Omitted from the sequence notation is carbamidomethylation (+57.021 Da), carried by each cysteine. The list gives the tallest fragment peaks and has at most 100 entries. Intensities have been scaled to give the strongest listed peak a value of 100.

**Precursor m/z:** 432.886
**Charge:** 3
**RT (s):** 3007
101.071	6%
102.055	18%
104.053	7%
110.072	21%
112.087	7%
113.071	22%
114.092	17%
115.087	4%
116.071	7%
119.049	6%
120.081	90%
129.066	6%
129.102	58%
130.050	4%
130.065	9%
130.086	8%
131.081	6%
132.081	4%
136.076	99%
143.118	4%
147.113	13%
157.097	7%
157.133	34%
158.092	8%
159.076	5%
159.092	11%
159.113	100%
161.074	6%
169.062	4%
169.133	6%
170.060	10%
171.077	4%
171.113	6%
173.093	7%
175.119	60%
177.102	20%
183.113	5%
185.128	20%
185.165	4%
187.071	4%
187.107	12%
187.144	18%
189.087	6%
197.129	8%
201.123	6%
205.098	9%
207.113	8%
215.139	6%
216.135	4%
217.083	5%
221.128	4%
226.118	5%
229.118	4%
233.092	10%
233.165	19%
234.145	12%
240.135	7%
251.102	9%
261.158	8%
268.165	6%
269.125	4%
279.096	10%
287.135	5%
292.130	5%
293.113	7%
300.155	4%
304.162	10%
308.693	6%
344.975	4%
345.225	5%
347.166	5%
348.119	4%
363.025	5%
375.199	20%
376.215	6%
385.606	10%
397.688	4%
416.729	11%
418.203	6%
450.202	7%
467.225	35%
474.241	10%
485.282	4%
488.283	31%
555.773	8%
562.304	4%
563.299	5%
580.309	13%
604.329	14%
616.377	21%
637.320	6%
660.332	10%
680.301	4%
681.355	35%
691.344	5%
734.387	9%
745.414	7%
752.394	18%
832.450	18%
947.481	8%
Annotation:
175.119	y1
304.162	y2
375.199	y3
488.283	y4
616.377	y5
308.693	y5^2+
745.414	y6
832.450	y7
416.729	y7^2+
947.481	y8
474.241	y8^2+
555.773	y9^2+
187.107	b2
158.092	y1-NH3
287.135	y2-NH3
159.113	a2
102.055	Imm-E
112.087	Imm-R-NH3
136.076	Imm-Y
Leading candidate: SVYDSEKLAER 0.99
Formula: C55H89N15O21
Matched intensity: 35%
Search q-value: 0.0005
Order not shown by the fragments: S1-V2

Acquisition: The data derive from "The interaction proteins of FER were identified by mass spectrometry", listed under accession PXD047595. Biological source: Arabidopsis thaliana. Digestion: trypsin. Acquisition details: instrument Q Exactive Plus, fragmentation HCD.